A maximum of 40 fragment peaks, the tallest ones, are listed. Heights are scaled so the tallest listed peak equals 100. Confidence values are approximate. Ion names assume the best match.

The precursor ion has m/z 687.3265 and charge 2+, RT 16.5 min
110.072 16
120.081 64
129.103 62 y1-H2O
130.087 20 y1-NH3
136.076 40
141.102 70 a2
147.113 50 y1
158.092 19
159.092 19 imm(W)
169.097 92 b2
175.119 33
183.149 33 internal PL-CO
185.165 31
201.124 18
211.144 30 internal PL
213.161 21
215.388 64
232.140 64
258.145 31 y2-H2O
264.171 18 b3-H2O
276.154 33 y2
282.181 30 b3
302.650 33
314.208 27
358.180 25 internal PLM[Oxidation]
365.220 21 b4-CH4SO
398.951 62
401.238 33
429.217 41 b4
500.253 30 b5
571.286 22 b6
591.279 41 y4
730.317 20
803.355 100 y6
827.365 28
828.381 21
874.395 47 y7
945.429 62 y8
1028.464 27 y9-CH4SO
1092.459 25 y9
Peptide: APLM[Oxidation]AAPDWEEK (firm, 99%)
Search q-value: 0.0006 | Source protein: Uncharacterized protein (LOC100827723, I1IQE0) | Protein's organism: Brachypodium distachyon | Precursor neutral mass: 1372.638 Da | Order not shown by the fragments: A1-P2, P7-D8, W9-E10

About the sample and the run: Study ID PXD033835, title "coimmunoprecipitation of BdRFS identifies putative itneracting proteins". Sample organism: Brachypodium distachyon. Proteins were subjected to digestion with trypsin. Spectra from Q Exactive HF, fragmentation method HCD.